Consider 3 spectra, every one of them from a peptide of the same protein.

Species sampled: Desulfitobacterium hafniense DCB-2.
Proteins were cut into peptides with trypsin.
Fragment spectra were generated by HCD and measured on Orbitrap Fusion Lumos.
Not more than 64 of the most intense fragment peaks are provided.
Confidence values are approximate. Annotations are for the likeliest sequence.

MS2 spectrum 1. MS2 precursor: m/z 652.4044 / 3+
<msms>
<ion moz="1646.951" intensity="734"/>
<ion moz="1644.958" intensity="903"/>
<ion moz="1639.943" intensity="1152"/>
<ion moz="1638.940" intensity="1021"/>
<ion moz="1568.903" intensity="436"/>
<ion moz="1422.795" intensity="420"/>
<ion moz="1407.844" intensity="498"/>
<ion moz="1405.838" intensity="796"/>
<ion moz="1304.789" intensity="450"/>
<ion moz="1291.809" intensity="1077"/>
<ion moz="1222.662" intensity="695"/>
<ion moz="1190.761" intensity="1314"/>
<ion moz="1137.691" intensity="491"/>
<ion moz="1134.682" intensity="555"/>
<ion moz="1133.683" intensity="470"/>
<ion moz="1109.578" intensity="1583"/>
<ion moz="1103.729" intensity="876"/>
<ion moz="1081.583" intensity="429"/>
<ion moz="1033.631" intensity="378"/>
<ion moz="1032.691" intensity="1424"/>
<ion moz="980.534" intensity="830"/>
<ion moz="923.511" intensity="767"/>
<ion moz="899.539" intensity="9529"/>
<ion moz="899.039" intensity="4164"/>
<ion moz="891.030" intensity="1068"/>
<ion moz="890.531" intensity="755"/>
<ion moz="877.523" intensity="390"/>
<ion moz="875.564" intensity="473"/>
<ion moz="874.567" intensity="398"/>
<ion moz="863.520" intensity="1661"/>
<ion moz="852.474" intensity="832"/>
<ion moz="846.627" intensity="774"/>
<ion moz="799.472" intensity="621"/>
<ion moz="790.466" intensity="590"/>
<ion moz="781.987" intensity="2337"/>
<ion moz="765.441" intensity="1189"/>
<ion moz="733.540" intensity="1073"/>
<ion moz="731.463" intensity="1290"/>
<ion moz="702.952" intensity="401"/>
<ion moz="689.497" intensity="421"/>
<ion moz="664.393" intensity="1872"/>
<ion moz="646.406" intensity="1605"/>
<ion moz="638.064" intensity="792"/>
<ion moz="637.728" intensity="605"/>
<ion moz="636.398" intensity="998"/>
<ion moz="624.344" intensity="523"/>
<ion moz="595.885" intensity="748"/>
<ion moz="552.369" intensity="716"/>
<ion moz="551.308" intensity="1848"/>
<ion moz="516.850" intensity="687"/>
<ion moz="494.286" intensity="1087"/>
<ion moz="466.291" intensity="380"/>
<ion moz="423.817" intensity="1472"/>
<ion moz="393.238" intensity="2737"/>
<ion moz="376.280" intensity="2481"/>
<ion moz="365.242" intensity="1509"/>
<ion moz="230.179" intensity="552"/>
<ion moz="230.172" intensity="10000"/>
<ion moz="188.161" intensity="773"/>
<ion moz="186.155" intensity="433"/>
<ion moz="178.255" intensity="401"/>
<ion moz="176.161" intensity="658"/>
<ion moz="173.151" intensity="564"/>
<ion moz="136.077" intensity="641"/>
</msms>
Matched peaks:
136.077,imm. Y
230.172,intact tag
365.242,a1
376.280,y1
393.238,b1
423.817,y3++
466.291,a2
494.286,b2
516.850,y5++
551.308,b3
552.369,y6++
595.885,y7++
636.398,a4
646.406,y8++
664.393,b4
702.952,y9++
731.463,y10++
733.540,y2
765.441,b5
781.987,y11++
790.466,b11++
846.627,y3
852.474,b6
923.511,b7
980.534,b8
1032.691,y5
1081.583,a9
1103.729,y6
1109.578,b9
1190.761,y7
1222.662,b10
1291.809,y8
Likeliest peptide: [+229.1629]-YTGLTSAGELK[+229.1629]K[+229.1629] [almost certain]

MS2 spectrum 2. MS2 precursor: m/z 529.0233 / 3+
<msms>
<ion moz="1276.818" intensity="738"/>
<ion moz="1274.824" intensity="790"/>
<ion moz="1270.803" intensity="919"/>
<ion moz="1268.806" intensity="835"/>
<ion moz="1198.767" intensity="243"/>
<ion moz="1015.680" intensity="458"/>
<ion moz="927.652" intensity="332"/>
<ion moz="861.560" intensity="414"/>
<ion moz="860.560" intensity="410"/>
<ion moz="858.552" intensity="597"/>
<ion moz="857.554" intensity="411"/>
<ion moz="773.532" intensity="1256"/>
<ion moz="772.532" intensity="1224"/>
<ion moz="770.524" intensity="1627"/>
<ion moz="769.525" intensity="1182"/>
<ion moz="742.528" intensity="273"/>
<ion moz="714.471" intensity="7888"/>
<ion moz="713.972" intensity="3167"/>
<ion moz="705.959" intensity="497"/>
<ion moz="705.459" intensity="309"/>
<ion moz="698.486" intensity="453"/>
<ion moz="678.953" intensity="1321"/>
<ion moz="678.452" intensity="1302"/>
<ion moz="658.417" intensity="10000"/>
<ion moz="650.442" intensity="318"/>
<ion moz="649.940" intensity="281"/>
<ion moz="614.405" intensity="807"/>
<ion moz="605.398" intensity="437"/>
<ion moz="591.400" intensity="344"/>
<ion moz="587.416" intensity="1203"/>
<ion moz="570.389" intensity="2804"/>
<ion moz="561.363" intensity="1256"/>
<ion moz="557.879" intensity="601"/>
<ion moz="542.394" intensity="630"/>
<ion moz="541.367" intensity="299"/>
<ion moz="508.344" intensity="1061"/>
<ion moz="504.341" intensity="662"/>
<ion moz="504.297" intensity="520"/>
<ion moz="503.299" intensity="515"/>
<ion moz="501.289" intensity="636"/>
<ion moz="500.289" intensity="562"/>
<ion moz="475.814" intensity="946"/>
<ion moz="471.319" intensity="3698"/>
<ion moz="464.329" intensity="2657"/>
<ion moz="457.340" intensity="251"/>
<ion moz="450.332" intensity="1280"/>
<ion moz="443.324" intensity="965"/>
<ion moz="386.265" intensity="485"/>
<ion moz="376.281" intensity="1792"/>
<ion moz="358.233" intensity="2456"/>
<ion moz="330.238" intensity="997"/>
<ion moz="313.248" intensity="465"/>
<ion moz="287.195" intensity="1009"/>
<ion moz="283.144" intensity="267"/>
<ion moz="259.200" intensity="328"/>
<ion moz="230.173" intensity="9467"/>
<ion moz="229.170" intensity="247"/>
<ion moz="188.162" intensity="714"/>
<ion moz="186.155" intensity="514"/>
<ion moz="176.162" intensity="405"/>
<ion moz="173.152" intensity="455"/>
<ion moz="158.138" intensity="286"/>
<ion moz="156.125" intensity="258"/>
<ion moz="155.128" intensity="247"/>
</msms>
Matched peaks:
230.173,intact tag
259.200,a1
283.144,PGQ internal
287.195,b1
330.238,a2
358.233,b2
376.281,y1
443.324,a3
457.340,VK[+229.1629] internal
464.329,b5++
471.319,b3
504.341,y2
508.344,y5++
541.367,b7++
542.394,a4
557.879,y6++
561.363,y3
570.389,b4
605.398,b8++
649.940,y8++
650.442,y8++ M+1
658.417,y4
927.652,b5
1015.680,y5
Likeliest peptide: [+229.1629]-GALVK[+229.1629]PGQK[+229.1629] [almost certain]

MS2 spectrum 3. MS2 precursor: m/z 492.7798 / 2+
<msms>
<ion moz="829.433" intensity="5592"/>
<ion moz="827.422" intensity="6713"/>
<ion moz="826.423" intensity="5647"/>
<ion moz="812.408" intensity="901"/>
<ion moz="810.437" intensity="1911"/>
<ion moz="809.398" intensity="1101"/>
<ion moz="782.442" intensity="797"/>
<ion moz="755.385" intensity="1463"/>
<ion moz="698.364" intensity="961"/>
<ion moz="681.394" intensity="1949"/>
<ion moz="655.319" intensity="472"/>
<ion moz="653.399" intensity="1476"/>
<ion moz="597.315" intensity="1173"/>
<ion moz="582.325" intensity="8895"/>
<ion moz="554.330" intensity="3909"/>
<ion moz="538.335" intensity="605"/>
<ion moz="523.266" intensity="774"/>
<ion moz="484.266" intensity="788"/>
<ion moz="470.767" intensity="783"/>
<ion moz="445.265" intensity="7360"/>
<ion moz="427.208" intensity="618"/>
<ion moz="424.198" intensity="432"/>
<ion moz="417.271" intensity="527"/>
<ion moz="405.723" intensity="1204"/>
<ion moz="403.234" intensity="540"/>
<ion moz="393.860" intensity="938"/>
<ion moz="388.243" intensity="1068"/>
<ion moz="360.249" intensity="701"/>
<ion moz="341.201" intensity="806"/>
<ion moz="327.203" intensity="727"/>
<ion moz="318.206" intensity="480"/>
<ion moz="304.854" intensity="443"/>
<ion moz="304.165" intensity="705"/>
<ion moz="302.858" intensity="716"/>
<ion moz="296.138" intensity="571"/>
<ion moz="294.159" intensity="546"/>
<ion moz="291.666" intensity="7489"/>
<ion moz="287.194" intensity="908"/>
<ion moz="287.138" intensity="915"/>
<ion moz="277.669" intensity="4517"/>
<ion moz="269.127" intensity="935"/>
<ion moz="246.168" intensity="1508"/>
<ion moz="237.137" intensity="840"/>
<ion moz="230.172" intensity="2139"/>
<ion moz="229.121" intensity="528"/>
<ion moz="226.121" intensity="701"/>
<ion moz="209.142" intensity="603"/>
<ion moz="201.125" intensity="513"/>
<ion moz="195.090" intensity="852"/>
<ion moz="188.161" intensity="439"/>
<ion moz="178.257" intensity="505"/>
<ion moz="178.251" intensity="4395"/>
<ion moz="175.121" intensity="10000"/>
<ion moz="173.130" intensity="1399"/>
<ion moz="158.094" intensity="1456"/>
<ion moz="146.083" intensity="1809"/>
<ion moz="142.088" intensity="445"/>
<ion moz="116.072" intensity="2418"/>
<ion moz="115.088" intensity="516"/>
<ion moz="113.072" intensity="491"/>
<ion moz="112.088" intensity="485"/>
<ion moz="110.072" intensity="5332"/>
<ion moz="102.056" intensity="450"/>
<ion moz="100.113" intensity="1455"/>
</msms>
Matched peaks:
102.056,imm. E
110.072,imm. H
112.088,imm. R-NH3
158.094,y1-NH3
175.121,y1
195.090,GH internal
201.125,VE-CO internal
209.142,HV-CO internal
229.121,VE internal
230.172,intact tag
237.137,HV internal
287.138,y2-NH3
287.194,b1
291.666,b4++
294.159,GHV internal
296.138,TGH internal
304.165,y2
341.201,b5++
360.249,a2
388.243,b2
403.234,y3
405.723,b6++
417.271,a3
445.265,b3
484.266,prec-NH3++
523.266,y4-NH3
554.330,a4
582.325,b4
597.315,y5
653.399,a5
681.394,b5
698.364,y6
782.442,a6
810.437,b6
Likeliest peptide: [+229.1629]-GTGHVER [almost certain]

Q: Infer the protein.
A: Efflux transporter, RND family, MFP subunit (Dhaf_3233, B8G1J9).

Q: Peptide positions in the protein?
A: YTGLTSAGELKK (54-65), GALVKPGQK (82-90), GTGHVER (236-242).

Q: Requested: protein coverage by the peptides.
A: Coverage by residue: 28 of 361 (8%).